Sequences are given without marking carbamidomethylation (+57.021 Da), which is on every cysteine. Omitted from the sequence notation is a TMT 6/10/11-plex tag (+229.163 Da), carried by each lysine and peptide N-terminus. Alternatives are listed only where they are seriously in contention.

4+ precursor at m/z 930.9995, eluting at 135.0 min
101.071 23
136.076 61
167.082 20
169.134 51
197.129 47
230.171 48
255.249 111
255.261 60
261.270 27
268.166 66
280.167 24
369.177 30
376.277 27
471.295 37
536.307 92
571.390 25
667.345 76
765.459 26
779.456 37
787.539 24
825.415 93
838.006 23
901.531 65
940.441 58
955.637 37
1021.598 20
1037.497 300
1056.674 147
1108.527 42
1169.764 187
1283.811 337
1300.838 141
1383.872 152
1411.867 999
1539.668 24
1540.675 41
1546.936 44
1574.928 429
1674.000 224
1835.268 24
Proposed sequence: LKSPATLNQYVQPVALPSSCAPDGTMCK - 99%
Molecular formula: C154[13C]12H273N38[15N]3O48S3 | Mass error: +0.8 ppm | Explained intensity: 87% | Cleavages seen: 17 of 27 | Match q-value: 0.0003 | Order not shown by the fragments: L1-S3, P4-A5, P13-L16, P17-C20, G24-T25
Matched peaks:
* 101.071 = imm Q
* 136.076 = imm Y
* 169.134 = internal PV-28
* 197.129 = internal PV
* 230.171 = intact tag
* 268.166 = internal PVA
* 376.277 = y1
* 536.307 = y2
* 667.345 = y3
* 779.456 = b10-17^2+
* 787.539 = b3
* 825.415 = y5
* 901.531 = b12^2+
* 940.441 = y6
* 955.637 = b5
* 1037.497 = y7
* 1056.674 = b6
* 1108.527 = y8
* 1169.764 = b7
* 1283.811 = b8
* 1383.872 = a9
* 1411.867 = b9
* 1539.668 = y12
* 1540.675 = y12 iso1
* 1546.936 = a10
* 1574.928 = b10
* 1674.000 = b11

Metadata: Sample species: Cyprinodon variegatus. Experimental condition: run type: fraction series; material: liver; sex: male; TMT mix: 5 ethinyl estradiol 100 ng/L pools and 5 solvent control (DMSO) pools; time: 7 days exposure. Cleavage enzyme: trypsin. Which instrument? LTQ Orbitrap Elite.